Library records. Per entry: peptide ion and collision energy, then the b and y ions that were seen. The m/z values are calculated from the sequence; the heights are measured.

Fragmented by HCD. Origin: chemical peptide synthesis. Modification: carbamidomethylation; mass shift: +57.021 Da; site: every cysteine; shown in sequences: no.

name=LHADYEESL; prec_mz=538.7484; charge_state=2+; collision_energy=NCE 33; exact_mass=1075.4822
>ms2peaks
110.071;13 [Imm-H]
132.102;90 [y1]
219.134;100 [y2]
251.150;69 [b2]
322.187;32 [b3]
348.177;2 [y3]
365.164;3 [b6^2+]
437.214;41 [b4]
600.278;55 [b5]
729.320;81 [b6]
858.363;54 [b7]
945.395;15 [b8]
$$$$

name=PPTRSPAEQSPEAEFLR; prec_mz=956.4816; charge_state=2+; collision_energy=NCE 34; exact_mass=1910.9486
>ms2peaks
175.119;39 [y1]
435.271;22 [y3]
452.262;11 [b4]
539.294;6 [b5]
635.351;28 [y5]
639.310;6 [b12^2+]
739.350;11 [b14^2+]
808.905;6 [y14^2+]
836.426;17 [b8]
859.429;6 [y15^2+]
861.446;11 [y7]
907.955;11 [y16^2+]
948.479;100 [y8]
964.485;6 [b9]
1051.517;6 [b10]
1076.537;17 [y9]
1277.612;11 [b12]
1373.670;28 [y12]
1460.702;22 [y13]
1477.692;11 [b14]
$$$$

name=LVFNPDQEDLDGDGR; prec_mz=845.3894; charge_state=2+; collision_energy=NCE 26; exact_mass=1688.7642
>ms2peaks
213.160;36 [b2]
232.140;15 [y2]
347.167;2 [y3]
360.228;14 [b3]
404.189;15 [y4]
474.271;15 [b4]
519.216;10 [y5]
608.757;81 [y11^2+]
632.300;9 [y6]
665.779;21 [y12^2+]
686.351;2 [b6]
739.313;16 [y13^2+]
747.327;12 [y7]
788.847;2 [y14^2+]
814.409;1 [b7]
876.369;13 [y8]
1004.428;11 [y9]
1119.455;9 [y10]
1216.508;100 [y11]
1330.551;21 [y12]
1477.619;17 [y13]
$$$$

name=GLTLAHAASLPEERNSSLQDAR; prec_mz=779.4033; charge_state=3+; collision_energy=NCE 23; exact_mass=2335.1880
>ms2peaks
246.156;100 [y2]
836.916;67 [y15^2+]
872.435;67 [y16^2+]
940.964;100 [y17^2+]
976.483;33 [y18^2+]
1046.027;100 [b20^2+]
1046.534;100 [y9]
$$$$